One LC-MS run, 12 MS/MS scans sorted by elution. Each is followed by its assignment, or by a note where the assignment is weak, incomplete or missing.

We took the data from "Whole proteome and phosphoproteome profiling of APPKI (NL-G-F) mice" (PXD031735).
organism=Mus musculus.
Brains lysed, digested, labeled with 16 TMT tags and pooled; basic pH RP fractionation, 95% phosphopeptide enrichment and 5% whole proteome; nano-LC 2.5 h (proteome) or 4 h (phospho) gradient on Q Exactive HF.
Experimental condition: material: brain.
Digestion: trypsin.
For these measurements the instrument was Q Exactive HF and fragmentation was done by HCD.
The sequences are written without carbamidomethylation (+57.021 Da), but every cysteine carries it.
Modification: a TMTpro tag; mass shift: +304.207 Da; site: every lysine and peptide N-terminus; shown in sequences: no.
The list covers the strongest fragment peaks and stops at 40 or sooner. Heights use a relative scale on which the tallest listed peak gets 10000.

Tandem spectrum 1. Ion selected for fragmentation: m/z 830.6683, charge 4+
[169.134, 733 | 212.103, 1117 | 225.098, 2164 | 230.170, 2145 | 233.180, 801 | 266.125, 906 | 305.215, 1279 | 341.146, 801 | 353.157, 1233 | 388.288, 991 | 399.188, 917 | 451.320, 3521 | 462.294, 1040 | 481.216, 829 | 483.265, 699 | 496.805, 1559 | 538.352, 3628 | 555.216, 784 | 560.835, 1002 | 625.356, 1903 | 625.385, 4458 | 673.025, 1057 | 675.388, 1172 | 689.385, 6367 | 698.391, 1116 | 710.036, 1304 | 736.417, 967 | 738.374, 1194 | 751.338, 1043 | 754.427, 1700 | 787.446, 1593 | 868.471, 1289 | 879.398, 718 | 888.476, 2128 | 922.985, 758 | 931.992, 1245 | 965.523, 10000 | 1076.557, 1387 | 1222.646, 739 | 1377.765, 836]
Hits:
#1 GKES(+79.97)QEQPVSDSHQQPNESSK as its M+1 isotope (99%)
Modified residues: phosphorylation on S4; Protein's organism: Mus musculus
Fragment ions:
- y1, 451.320
- y2, 538.352
- y3, 625.385
- y4, 754.427
- y5, 868.471
- y6, 965.523
- y6^2, 483.265
- b3^2, 462.294
- b7^2, 738.374
- y4-H2O, 736.417
- y7-NH3, 1076.557
- b4-H3PO4^2, 496.805
- b5-H3PO4^2, 560.835
- b6-H3PO4^2, 625.356
- b7-H3PO4, 1377.765
- b7-H3PO4^2, 689.385
- b9-H3PO4^2, 787.446
- b11-H3PO4^2, 888.476
- b12-H3PO4^2, 931.992
- internal-PN, 212.103
- internal-SH, 225.098
- internal-HQ, 266.125
- internal-PNE, 341.146
- internal-SHQ, 353.157
- internal-PVSD, 399.188
- internal-SHQQ, 481.216
- intact tag, 305.215

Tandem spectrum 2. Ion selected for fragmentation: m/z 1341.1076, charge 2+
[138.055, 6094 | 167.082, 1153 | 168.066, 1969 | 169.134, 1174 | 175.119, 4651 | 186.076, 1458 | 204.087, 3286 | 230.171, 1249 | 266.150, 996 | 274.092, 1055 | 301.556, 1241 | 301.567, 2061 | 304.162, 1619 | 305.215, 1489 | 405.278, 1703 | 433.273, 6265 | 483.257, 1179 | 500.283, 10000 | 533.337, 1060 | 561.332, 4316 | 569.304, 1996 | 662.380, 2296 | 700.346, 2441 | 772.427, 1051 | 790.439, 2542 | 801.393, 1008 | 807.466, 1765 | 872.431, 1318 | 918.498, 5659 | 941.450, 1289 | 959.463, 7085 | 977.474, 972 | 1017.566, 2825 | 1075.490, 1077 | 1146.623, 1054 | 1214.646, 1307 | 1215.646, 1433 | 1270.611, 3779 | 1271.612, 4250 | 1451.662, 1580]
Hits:
#1 QQTQQVQS(+79.97)PVDSATMS(+79.97)PVER as its M+1 isotope (98%)
Modified residues: phosphorylation on S8 and phosphorylation on S16; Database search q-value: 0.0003; Protein's organism: Mus musculus
Fragment ions:
- y1, 175.119
- y2, 304.162
- y4, 500.283
- b1, 433.273
- b2, 561.332
- b3, 662.380
- b4, 790.439
- b5, 918.498
- b6, 1017.566
- y4-NH3, 483.257
- y5-H3PO4, 569.304
- y6-H3PO4, 700.346
- y7-H3PO4, 801.393
- y8-H3PO4, 872.431
- y9-H3PO4, 959.463
- y12-H3PO4, 1270.611
- y19-H3PO4^2, 1075.490
- b4-H2O, 772.427
- b8-H3PO4, 1214.646
- a1, 405.278
- a2, 533.337
- intact tag, 305.215
- b8-H3PO4 iso1, 1215.646
- y12-H3PO4 iso1, 1271.612

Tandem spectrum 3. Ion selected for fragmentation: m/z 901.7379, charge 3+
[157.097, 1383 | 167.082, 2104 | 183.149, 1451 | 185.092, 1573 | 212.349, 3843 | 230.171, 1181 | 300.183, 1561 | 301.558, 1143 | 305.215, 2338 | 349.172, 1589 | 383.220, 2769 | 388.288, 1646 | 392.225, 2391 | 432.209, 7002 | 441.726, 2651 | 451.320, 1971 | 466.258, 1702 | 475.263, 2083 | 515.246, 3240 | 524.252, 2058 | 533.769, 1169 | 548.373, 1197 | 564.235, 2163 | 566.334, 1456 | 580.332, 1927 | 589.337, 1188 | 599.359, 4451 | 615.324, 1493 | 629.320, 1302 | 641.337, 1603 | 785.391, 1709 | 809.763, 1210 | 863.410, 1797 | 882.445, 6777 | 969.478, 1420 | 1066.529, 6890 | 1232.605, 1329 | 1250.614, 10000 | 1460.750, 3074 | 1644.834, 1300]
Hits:
#1 S(+79.97)RS(+79.97)PS(+79.97)PSPLPSPSPGSGPSAGPR (70%)
#2 S(+79.97)RS(+79.97)PSPS(+79.97)PLPSPSPGSGPSAGPR (15%)
#3 something unlisted (15%)
These differ only in where the modification sits.
Protein's organism: Mus musculus
Fragment ions (first sequence):
- y7, 641.337
- y9, 785.391
- y10, 882.445
- y10^2, 441.726
- y11, 969.478
- y12, 1066.529
- y12^2, 533.769
- y14, 1250.614
- y16, 1460.750
- y18, 1644.834
- y14-H2O, 1232.605
- b3-H3PO4^2, 349.172
- intact tag, 305.215

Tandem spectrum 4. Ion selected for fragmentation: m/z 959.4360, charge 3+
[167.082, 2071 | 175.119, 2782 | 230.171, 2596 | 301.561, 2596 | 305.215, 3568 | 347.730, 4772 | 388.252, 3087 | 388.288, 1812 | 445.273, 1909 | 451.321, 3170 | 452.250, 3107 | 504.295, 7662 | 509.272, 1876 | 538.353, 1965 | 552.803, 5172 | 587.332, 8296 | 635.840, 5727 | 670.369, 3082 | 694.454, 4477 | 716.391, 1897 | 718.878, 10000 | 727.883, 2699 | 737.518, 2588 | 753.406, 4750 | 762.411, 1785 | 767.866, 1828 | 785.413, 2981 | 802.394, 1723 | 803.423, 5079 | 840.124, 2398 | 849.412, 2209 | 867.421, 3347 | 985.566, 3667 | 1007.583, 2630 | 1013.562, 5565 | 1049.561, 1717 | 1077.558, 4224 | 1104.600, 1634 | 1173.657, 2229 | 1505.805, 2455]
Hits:
#1 M(+15.99)GPSSSPIPS(+79.97)PS(+79.97)PS(+79.97)PTDSKR (80%)
#2 something unlisted (20%)
Fragment ions:
- y1, 175.119
- y3, 694.454
- y3^2, 347.730
- y6, 1007.583
- y6^2, 504.295
- b1, 452.250
- b2, 509.272
- b6, 867.421
- b8, 1077.558
- y8-H3PO4, 1173.657
- y8-H3PO4^2, 587.332
- b2-CH4SO, 445.273
- b5-CH4SO, 716.391
- b6-CH4SO, 803.423
- b6-H2O, 849.412
- b8-CH4SO, 1013.562
- a8, 1049.561
- intact tag, 305.215

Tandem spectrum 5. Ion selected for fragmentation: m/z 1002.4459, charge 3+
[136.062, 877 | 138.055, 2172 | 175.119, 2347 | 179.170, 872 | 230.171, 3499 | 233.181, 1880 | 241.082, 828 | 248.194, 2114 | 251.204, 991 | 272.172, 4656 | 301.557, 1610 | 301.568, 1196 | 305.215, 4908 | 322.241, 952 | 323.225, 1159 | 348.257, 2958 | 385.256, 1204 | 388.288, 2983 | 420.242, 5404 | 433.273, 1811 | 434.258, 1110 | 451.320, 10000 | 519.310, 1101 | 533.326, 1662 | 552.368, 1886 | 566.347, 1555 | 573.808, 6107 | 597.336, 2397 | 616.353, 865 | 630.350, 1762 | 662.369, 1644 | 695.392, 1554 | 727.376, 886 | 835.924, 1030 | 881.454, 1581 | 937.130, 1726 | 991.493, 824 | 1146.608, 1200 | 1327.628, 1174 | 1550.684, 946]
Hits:
#1 DLES(+79.97)ASRTLPS(+79.97)EDEEGEEDK as its M+1 isotope (40%)
#2 DLESASRT(+79.97)LPS(+79.97)EDEEGEEDK as its M+1 isotope (40%)
#3 DLESAS(+79.97)RTLPS(+79.97)EDEEGEEDK as its M+1 isotope (15%)
These differ only in where the modification sits.
Protein's organism: Mus musculus
Fragment ions (first sequence):
- y1, 451.320
- y2, 566.347
- y3, 695.392
- y5, 881.454
- b1, 420.242
- b2, 533.326
- b3, 662.369
- b8-H3PO4, 1146.608
- b8-H3PO4^2, 573.808
- b9-H3PO4^2, 630.350
- intact tag, 305.215

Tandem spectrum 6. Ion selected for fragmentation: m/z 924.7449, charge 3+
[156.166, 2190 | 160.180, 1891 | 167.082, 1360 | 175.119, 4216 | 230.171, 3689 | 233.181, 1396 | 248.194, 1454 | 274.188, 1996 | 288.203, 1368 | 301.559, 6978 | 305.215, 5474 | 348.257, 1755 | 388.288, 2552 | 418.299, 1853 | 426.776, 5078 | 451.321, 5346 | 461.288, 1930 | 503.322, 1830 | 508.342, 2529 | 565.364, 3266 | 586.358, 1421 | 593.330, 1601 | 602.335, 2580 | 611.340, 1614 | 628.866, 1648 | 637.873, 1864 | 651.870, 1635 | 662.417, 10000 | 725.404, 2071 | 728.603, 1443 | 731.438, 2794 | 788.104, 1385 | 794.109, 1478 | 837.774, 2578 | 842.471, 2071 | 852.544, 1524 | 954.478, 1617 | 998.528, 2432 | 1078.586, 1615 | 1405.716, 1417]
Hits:
#1 KDS(+79.97)GSS(+79.97)S(+79.97)VFAES(+79.97)PGGK (35%)
#2 KDS(+79.97)GS(+79.97)S(+79.97)SVFAES(+79.97)PGGK (30%)
#3 KDS(+79.97)GS(+79.97)SS(+79.97)VFAES(+79.97)PGGK (25%)
#4 KDSGS(+79.97)S(+79.97)S(+79.97)VFAES(+79.97)PGGK (5%)
These differ only in where the modification sits.
Protein's organism: Mus musculus
Fragment ions (first sequence):
- y1, 451.321
- y2, 508.342
- y3, 565.364
- y4, 662.417
- b2, 852.544
- b2^2, 426.776
- y5-H3PO4, 731.438
- y8-H3PO4, 1078.586
- b3-H3PO4^2, 461.288
- intact tag, 305.215

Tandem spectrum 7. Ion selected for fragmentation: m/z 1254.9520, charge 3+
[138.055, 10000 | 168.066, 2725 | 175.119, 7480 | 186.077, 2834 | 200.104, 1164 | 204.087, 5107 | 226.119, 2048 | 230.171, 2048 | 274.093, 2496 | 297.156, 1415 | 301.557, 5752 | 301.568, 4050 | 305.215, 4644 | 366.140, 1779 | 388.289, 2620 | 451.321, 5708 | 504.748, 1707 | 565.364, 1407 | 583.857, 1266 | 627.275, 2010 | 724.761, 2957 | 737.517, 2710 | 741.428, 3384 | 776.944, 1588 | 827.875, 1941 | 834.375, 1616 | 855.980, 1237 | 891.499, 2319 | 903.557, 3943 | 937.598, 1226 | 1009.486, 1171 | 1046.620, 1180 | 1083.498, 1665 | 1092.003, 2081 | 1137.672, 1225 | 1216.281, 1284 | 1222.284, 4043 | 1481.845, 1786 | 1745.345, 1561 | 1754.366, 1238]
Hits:
#1 KAEGATLSNATGAVESTSQAGDRGS(+79.97)VSSYDR as its M+2 isotope (30%)
#2 KAEGATLSNATGAVES(+79.97)TSQAGDRGSVSSYDR as its M+2 isotope (20%)
#3 KAEGATLSNATGAVESTS(+79.97)QAGDRGSVSSYDR as its M+2 isotope (15%)
#4 KAEGATLSNATGAVEST(+79.97)SQAGDRGSVSSYDR as its M+2 isotope (15%)
#5 something unlisted (20%)
These differ only in where the modification sits.
Fragment ions (first sequence):
- y1, 175.119
- y5, 627.275
- b1, 737.517
- b3, 937.598
- b6^2, 583.857
- y9-H3PO4^2, 504.748
- y16-H3PO4^2, 827.875
- y22-H3PO4^2, 1092.003
- intact tag, 305.215

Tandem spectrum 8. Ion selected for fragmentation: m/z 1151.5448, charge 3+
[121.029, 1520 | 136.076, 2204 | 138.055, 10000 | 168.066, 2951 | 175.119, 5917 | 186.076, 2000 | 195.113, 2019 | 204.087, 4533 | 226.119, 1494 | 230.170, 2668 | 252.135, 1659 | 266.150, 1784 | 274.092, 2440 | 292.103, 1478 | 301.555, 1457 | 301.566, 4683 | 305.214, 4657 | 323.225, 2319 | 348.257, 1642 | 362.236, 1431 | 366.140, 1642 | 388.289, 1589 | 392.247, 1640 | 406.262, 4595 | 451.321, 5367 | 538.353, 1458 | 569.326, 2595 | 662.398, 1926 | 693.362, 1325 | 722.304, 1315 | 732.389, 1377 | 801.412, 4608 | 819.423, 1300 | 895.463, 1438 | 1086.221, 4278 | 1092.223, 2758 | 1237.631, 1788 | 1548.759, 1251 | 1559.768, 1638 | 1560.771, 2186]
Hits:
#1 TYYSPVYRS(+79.97)PNHGT(+79.97)VELQGSQTALYR as its M+1 isotope (20%)
#2 TYYSPVY(+79.97)RS(+79.97)PNHGTVELQGSQTALYR as its M+1 isotope (20%)
#3 TYYS(+79.97)PVYRS(+79.97)PNHGTVELQGSQTALYR as its M+1 isotope (5%)
#4 TYYSPVY(+79.97)RSPNHGT(+79.97)VELQGSQTALYR as its M+1 isotope (5%)
#5 something unlisted (50%)
These differ only in where the modification sits.
Fragment ions (first sequence):
- y1, 175.119
- y8, 895.463
- b1, 406.262
- b2, 569.326
- b3, 732.389
- b4, 819.423
- b4-H2O, 801.412
- imm(Y), 136.076
- intact tag, 305.214

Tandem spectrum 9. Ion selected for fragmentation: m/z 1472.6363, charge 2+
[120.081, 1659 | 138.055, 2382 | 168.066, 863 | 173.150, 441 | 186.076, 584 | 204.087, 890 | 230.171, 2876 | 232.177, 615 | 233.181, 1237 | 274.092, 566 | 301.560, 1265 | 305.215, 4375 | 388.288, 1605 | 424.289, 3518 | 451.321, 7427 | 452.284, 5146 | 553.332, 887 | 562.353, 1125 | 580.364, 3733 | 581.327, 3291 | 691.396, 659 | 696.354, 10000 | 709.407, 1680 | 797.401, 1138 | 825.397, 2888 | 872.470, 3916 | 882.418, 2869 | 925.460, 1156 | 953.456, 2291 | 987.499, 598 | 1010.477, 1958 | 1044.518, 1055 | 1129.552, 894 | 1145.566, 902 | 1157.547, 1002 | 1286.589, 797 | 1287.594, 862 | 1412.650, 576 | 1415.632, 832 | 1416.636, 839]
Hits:
#1 FEDEGAGFEESS(+79.97)ETGDYEEK as its M+1 isotope (50%)
#2 FEDEGAGFEES(+79.97)SETGDYEEK as its M+1 isotope (45%)
These differ only in where the modification sits.
Protein's organism: Mus musculus
Fragment ions (first sequence):
- y1, 451.321
- y2, 580.364
- y3, 709.407
- y4, 872.470
- y5, 987.499
- y6, 1044.518
- y7, 1145.566
- b1, 452.284
- b2, 581.327
- b3, 696.354
- b4, 825.397
- b5, 882.418
- b6, 953.456
- b7, 1010.477
- b8, 1157.547
- b9, 1286.589
- b10, 1415.632
- y2-H2O, 562.353
- y3-H2O, 691.396
- a1, 424.289
- a2, 553.332
- a4, 797.401
- a6, 925.460
- a8, 1129.552
- imm(F), 120.081
- intact tag, 305.215
- b9 iso1, 1287.594
- b10 iso1, 1416.636

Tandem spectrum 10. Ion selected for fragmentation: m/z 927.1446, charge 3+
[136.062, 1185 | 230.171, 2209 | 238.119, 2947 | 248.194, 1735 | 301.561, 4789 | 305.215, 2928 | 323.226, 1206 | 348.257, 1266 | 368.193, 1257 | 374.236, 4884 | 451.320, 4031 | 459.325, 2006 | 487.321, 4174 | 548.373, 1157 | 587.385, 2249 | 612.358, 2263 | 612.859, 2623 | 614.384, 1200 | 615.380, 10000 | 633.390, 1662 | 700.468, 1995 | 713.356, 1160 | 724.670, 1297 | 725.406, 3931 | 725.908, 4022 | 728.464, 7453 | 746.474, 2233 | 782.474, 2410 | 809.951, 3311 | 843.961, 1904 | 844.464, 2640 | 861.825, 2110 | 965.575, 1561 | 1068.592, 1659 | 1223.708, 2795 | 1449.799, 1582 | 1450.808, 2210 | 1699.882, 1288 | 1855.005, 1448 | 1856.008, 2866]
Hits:
#1 S(+79.97)LQLPAS(+79.97)PAPEPSTRPAYK as its M+1 isotope (99%)
Modified residues: phosphorylation on S1 and phosphorylation on S7; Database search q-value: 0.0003; Protein's organism: Mus musculus
Fragment ions:
- y1, 451.320
- y2, 614.384
- y4, 782.474
- y8, 1223.708
- y8^2, 612.358
- y10, 1449.799
- y10^2, 725.406
- b3, 713.356
- y13-H3PO4^2, 843.961
- y15-H3PO4, 1855.005
- b2-H3PO4, 487.321
- b3-H3PO4, 615.380
- b4-H3PO4, 728.464
- intact tag, 305.215
- y8^2 iso1, 612.859
- y10^2 iso1, 725.908
- y13-H3PO4^2 iso1, 844.464
- y10 iso1, 1450.808
- y15-H3PO4 iso1, 1856.008

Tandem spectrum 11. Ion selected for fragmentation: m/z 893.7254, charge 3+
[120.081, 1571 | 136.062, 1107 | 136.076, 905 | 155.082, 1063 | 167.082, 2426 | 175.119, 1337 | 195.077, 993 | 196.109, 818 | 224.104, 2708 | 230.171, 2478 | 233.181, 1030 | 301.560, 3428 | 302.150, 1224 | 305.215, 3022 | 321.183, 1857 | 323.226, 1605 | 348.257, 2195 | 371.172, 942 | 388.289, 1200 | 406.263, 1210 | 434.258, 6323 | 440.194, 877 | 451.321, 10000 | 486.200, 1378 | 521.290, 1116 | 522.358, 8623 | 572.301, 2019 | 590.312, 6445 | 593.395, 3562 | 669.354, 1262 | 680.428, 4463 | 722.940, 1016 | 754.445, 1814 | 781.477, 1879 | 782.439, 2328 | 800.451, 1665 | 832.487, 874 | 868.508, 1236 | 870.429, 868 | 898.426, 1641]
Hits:
#1 ESS(+79.97)PLYS(+79.97)PGFS(+79.97)DSTSAAK (65%)
#2 ESS(+79.97)PLY(+79.97)S(+79.97)PGFSDSTSAAK (25%)
#3 ESS(+79.97)PLY(+79.97)SPGFS(+79.97)DSTSAAK (5%)
These differ only in where the modification sits.
Protein's organism: Mus musculus
Fragment ions (first sequence):
- y1, 451.321
- y2, 522.358
- y3, 593.395
- y4, 680.428
- y5, 781.477
- y6, 868.508
- b1, 434.258
- b2, 521.290
- b5, 898.426
- b3-H3PO4, 590.312
- b5-H3PO4, 800.451
- a1, 406.263
- a5, 870.429
- internal-PG, 155.082
- internal-PGF, 302.150
- imm(F), 120.081
- imm(Y), 136.076
- intact tag, 305.215

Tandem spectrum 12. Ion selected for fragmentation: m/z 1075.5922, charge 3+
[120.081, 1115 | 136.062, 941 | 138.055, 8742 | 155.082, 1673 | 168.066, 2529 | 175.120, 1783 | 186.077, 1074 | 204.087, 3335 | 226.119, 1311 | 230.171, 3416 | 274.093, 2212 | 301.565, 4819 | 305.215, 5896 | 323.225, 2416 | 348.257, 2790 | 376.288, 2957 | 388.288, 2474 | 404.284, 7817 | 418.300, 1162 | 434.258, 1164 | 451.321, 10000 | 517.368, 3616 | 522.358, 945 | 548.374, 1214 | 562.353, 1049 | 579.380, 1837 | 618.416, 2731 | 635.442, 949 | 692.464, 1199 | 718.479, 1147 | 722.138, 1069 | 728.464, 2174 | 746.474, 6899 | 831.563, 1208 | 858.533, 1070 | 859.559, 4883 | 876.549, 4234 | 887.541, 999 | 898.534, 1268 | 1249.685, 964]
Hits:
#1 VITQIPGATS(+79.97)PGKVET(+79.97)PSLQK as its M+1 isotope (75%)
#2 VITQIPGAT(+79.97)SPGKVET(+79.97)PSLQK as its M+1 isotope (20%)
These differ only in where the modification sits.
Protein's organism: Mus musculus
Fragment ions (first sequence):
- y1, 451.321
- y2, 579.380
- y3, 692.464
- y5, 876.549
- b1, 404.284
- b2, 517.368
- b3, 618.416
- b4, 746.474
- b5, 859.559
- y2-NH3, 562.353
- y5-H2O, 858.533
- y11-H3PO4^2, 887.541
- b4-H2O, 728.464
- a1, 376.288
- a4, 718.479
- a5, 831.563
- internal-PG, 155.082
- internal-PGA, 226.119
- intact tag, 305.215